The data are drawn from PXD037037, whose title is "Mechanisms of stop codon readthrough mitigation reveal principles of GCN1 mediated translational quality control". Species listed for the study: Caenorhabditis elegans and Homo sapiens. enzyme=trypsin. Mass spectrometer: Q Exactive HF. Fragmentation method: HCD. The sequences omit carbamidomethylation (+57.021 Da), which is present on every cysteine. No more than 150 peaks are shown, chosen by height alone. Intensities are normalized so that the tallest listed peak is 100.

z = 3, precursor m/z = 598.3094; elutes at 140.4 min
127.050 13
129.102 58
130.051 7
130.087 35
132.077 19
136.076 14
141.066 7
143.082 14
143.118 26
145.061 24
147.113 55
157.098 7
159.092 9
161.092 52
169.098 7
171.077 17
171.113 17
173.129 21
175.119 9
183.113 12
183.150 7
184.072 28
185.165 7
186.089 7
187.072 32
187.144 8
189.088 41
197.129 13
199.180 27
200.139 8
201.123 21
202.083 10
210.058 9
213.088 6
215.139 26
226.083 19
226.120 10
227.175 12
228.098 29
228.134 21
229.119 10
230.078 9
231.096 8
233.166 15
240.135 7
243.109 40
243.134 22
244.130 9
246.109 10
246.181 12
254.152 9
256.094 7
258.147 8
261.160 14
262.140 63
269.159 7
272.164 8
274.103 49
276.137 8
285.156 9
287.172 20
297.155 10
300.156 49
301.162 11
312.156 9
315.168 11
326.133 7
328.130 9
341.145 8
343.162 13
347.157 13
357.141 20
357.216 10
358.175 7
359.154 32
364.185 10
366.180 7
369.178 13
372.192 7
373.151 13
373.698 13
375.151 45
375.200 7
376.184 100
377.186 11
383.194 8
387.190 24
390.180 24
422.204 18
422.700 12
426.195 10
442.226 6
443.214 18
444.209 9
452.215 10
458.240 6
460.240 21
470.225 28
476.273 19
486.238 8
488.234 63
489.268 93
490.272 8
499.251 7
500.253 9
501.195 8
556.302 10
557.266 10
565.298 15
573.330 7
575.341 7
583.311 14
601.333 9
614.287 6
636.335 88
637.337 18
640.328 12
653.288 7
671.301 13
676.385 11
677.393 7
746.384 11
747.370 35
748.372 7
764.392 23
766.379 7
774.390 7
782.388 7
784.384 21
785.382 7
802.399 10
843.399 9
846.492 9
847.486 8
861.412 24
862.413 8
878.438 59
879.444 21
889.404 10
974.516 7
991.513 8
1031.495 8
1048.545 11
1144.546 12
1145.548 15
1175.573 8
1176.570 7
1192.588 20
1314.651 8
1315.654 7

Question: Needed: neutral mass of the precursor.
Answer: Subtract 1.00728 from the m/z and multiply the result by 3: 1791.906 Da.

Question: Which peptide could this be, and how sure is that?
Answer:
* TSGELIGSGLNQFLNDK: firm, 99%

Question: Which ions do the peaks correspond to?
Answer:
127.050 → int. SG-18
129.102 → y1-18
130.087 → y1-17
143.118 → int. IG-28
145.061 → int. SG
147.113 → y1
161.092 → a2
171.077 → b2-18
171.113 → int. IG
184.072 → int. GSG-18
187.072 → int. GE
189.088 → b2
199.180 → int. LI-28
200.139 → int. LN-28
202.083 → int. GSG
215.139 → int. EL-28
227.175 → int. LI
228.098 → b3-18
228.134 → int. LN
230.078 → int. ND
233.166 → int. FL-28
240.135 → int. IGS-18
243.109 → int. NQ
243.134 → int. EL
244.130 → y2-18
246.109 → b3
256.094 → int. SGE-18
258.147 → int. IGS
261.160 → int. FL
262.140 → y2
274.103 → int. SGE
276.137 → int. QF
285.156 → int. GLN
300.156 → int. GEL
301.162 → int. GEL iso1
315.168 → int. IGSG
343.162 → int. LND
347.157 → a4
357.141 → b4-18
358.175 → y3-18
359.154 → y3-17
373.698 → y6-18^2
375.151 → b4
375.200 → int. FLN
376.184 → y3
377.186 → y3 iso1
387.190 → int. SGEL
390.180 → int. NQF
460.240 → a5
470.225 → b5-18
488.234 → b5
489.268 → y4
490.272 → y4 iso1
583.311 → b6-18
636.335 → y5
637.337 → y5 iso1
640.328 → b7-18
746.384 → y6-18
747.370 → y6-17
748.372 → y6-17 iso1
764.392 → y6
784.384 → b9-18
785.382 → b9-18 iso1
802.399 → b9
861.412 → y7-17
862.413 → y7-17 iso1
878.438 → y7
879.444 → y7 iso1
991.513 → y8
1048.545 → y9
1175.573 → y11-17
1176.570 → y11-17 iso1
1192.588 → y11